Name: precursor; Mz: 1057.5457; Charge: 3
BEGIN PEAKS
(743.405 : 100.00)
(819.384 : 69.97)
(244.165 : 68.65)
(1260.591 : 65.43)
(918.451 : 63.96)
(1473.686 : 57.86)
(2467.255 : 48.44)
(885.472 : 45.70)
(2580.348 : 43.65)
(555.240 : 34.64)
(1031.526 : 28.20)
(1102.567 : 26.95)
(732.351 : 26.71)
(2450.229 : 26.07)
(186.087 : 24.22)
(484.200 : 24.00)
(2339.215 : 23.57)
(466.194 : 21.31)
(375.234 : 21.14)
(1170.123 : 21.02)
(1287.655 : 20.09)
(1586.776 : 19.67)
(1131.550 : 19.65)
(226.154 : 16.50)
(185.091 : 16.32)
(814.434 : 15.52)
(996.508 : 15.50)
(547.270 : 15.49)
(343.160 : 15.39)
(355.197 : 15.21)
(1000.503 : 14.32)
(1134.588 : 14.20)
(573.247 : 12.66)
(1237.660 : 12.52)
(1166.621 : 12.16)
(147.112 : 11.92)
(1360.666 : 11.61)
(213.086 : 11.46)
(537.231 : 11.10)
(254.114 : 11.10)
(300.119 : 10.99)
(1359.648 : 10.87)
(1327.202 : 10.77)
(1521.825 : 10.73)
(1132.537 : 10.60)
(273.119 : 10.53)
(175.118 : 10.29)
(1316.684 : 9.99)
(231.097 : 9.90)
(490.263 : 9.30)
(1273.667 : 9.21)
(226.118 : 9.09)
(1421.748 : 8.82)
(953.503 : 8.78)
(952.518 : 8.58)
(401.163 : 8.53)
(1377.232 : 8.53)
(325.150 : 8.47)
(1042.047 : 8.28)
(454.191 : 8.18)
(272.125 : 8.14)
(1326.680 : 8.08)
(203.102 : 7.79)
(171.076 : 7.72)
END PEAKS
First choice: ETSTTALQASVARPELEVNAAIVSGQSSEPK (high)
PTMs: none | Formula: C133H224N38O51 | Backbone bonds with an ion: 15 of 30 | Source protein: Nuclear receptor coactivator 6 (NCOA6, Q14686) | Location: 1974-2004 | Neutral mass: 3169.615 Da | Order not fixed by the main ion series: E1-T2, S3-A6, S10-R13, P14-V18, N19-A20, G25-Q26, S27-E29
Explained peaks: 819.384 -> y8+, 244.165 -> y2+, 918.451 -> y9+, 2467.255 -> y24+, 2580.348 -> y25+, 1031.526 -> y10+, 1102.567 -> y11+, 732.351 -> y7+, 2450.229 -> y24-NH3+, 186.087 -> internal-NA, 2339.215 -> y23+, 1170.123 -> y23++, 1287.655 -> y13+, 226.154 -> y2-H2O+, 547.270 -> y5+, 343.160 -> internal-EVN, 355.197 -> y3-H2O+, 1134.588 -> y22++, 573.247 -> b6-H2O+, 147.112 -> y1+, 213.086 -> b2-H2O+, 300.119 -> b3-H2O+, 273.119 -> internal-SGQ, 1316.684 -> b13+, 231.097 -> b2+, 401.163 -> b4-H2O+, 325.150 -> internal-EVN-H2O, 203.102 -> a2+

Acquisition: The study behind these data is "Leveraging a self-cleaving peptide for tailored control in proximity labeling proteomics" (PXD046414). Species: Homo sapiens. The sample: material: cells; extract: streptavidin pull-down of biotinylated proteins. The proteins underwent trypsin digestion. Instrument for these spectra: Q Exactive HF. These are deconvoluted peaks, so an ion of higher charge, the precursor included, can appear at its 1+ m/z.